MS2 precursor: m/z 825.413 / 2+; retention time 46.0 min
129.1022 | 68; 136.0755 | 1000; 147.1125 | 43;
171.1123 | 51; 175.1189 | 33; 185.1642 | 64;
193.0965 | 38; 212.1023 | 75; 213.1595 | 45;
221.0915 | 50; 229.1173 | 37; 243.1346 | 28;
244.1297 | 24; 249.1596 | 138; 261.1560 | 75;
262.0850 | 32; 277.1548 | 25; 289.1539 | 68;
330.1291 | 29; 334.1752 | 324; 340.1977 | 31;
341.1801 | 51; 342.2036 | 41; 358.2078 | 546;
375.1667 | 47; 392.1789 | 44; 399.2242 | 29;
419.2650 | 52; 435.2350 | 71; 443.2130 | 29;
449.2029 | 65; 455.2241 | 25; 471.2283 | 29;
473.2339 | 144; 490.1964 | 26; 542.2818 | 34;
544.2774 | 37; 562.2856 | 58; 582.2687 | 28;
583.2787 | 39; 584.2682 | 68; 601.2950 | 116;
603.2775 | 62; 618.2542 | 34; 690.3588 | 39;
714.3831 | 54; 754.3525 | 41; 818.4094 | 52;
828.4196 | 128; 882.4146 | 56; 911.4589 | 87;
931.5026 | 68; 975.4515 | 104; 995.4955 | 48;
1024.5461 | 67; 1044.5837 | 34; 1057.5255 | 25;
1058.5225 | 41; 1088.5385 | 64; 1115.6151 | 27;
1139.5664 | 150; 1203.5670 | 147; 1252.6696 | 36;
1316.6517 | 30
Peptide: LGYIDLM(ox)NIQDPNK
Chance of being right: 0.99
Lower-ranked matches: none in contention
Mods: oxidation on M7
Elemental formula: C72H116N18O24S
Calculated monoisotopic mass: 1648.8131 Da
Matched intensity: 79%
Bonds covered: 12 of 13
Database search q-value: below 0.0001
Measured neutral mass: 1648.811 Da
Peak annotations: 136.0755 is immonium Y; 358.2078 is y3; 334.1752 is b3; 1139.5664 is y10-CH4SO; 1203.5670 is y10; 473.2339 is y4; 249.1596 is internal YI-CO; 828.4196 is y7; 601.2950 is y5; 975.4515 is y8; 911.4589 is y8-CH4SO; 261.1560 is y2; 212.1023 is internal PN; 584.2682 is y5-NH3; 129.1022 is y1-H2O; 1024.5461 is y9-CH4SO; 449.2029 is internal GYID; 1088.5385 is y9; 562.2856 is b5; 714.3831 is y6; 171.1123 is b2; 341.1801 is y3-NH3; 221.0915 is internal GY; 375.1667 is internal LM(ox)N; 392.1789 is internal YID; 147.1125 is y1; 342.2036 is internal IDL; 583.2787 is y5-H2O; 193.0965 is internal GY-CO; 229.1173 is internal ID; 544.2774 is b5-H2O; 262.0850 is internal M(ox)N; 340.1977 is y3-H2O; 1316.6517 is y11; 490.1964 is internal DLM(ox)N; 455.2241 is y4-H2O; 277.1548 is internal YI; 244.1297 is y2-NH3

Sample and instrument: For digestion, trypsin was used. Instrument: Q Exactive (fragmentation by HCD).